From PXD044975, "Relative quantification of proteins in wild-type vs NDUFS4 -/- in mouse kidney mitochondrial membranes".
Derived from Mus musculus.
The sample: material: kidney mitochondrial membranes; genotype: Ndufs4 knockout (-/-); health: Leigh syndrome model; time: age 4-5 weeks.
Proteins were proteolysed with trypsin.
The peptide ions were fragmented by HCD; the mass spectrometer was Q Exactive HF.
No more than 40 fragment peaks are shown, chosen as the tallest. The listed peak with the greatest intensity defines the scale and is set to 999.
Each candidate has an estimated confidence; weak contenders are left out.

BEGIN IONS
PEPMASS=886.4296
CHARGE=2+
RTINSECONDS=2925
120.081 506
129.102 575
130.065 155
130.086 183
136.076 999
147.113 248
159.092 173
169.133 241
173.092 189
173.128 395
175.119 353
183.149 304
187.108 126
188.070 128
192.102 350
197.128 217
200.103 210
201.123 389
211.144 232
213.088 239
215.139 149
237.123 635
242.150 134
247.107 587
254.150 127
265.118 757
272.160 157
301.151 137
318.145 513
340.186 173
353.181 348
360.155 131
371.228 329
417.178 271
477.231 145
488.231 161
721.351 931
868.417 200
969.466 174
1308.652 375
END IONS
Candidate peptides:
* YTAQPLETFPFDQSK 99%
Mods: none | Theoretical neutral mass: 1770.8465 Da | Intensity explained: 65% | Backbone bonds with an ion: 7 of 14 | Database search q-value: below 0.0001 | Taxon: Mus musculus | Observed mass: 1770.845 Da | Cleavage: one end was not made by the enzyme | Stretches of unproven order: Y1-T2, A3-Q4, P5-E7, P10-F11, D12-S14
Annotation: 147.113 = y1; 477.231 = y4; 721.351 = y6; 868.417 = y7; 969.466 = y8; 1308.652 = y11; 265.118 = b2; 129.102 = y1-H2O; 130.086 = y1-NH3; 247.107 = b2-H2O; 318.145 = b3-H2O; 237.123 = a2; 173.092 = internal-TA; 183.149 = internal-PL-CO; 200.103 = internal-AQ; 211.144 = internal-PL; 301.151 = internal-TAQ; 340.186 = internal-PLE; 360.155 = internal-PFD; 120.081 = F immonium; 136.076 = Y immonium